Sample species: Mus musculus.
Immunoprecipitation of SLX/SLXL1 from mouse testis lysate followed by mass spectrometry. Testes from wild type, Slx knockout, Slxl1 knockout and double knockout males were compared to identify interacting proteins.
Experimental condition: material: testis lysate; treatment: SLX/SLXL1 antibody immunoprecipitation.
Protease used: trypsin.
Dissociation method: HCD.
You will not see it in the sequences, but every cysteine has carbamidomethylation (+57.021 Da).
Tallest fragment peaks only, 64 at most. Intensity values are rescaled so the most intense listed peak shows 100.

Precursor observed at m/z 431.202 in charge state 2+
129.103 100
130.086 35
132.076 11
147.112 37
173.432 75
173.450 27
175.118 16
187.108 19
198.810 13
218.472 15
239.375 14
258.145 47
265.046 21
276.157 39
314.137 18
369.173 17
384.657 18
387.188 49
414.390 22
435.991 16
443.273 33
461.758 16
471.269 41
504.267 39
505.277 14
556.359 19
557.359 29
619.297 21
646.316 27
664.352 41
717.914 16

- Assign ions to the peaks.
  147.112 -> y1 +K | 276.157 -> y2 +E | 504.267 -> y4 +VE | 619.297 -> y5 +D | 129.103 -> y1-H2O | 130.086 -> y1-NH3 | 258.145 -> y2-H2O | 387.188 -> y3-H2O

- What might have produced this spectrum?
  NQDVEEK
Probability: 95%

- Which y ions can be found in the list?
  y1, y2, y4 and y5.

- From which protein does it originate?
  Sperm-associated microtubule inner protein 4 (Spmip4, Q9D5Y0), residues 391 to 397.

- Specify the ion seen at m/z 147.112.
  Assignment for m/z 147.112: y1, i.e. the last residue (K), charge 1+.

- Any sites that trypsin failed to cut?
  No, none.